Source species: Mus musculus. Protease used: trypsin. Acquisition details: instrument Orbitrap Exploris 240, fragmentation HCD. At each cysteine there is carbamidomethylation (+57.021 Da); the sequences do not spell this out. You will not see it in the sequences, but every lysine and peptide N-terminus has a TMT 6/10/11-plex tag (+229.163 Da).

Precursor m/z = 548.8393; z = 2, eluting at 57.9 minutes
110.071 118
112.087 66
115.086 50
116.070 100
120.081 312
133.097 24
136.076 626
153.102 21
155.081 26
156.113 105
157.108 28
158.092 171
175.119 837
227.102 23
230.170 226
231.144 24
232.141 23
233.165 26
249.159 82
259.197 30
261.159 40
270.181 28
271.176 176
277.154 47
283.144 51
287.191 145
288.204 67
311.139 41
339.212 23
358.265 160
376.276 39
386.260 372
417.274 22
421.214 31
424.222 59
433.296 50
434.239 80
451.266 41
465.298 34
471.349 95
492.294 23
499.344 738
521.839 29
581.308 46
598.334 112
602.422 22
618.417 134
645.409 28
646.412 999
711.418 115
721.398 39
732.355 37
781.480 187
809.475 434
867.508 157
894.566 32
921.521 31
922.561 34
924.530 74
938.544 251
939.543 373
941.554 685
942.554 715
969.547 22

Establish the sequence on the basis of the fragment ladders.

At charge 2+, a precursor m/z of 548.8393 gives a neutral mass of 1095.664 Da.

y series, C-terminal residue first, counted from water plus a proton (19.018):
y1 175.119: +156.101 = R
y2 288.204: +113.085 = L/I
y3 451.266: +163.062 = Y
y4 598.334: +147.068 = F
y5 711.418: +113.084 = L/I
Gap between the last y ion and the whole peptide (MH+): 385.25 = possibly R, or G + V, after taking off the terminal +229.16 (order not shown)

The b series goes from the N-terminus, and its starting value is a proton (1.007):
b1 287.191: +286.184 = G with the terminal +229.16
b2 386.260: +99.069 = V
b3 499.344: +113.084 = L/I
b4 646.412: +147.068 = F
b5 809.475: +163.063 = Y
b6 922.561: +113.086 = L/I
How far from the last b ion to MH+ minus water? 156.10 = R

Match = GVIFYLR, mass (calc.) = 1095.664 Da. The ladders do not distinguish L from I.

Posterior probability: 99%
Peak identities:
ion	m/z
Imm-R-NH3	112.087
Imm-F	120.081
Imm-Y	136.076
y1-H2O	157.108
y1-NH3	158.092
y1	175.119
whole tag	230.170
internal-IF-CO	233.165
internal-YL-CO	249.159
a1	259.197
internal-IF	261.159
y2-NH3	271.176
internal-YL	277.154
internal-FY-CO	283.144
b1	287.191
y2	288.204
internal-FY	311.139
a2	358.265
b2	386.260
internal-IFY	424.222
y3-NH3	434.239
y3	451.266
a3	471.349
b3	499.344
y4-NH3	581.308
y4	598.334
a4	618.417
b4	646.412
y5	711.418
a5	781.480
b5	809.475
a6	894.566
b6	922.561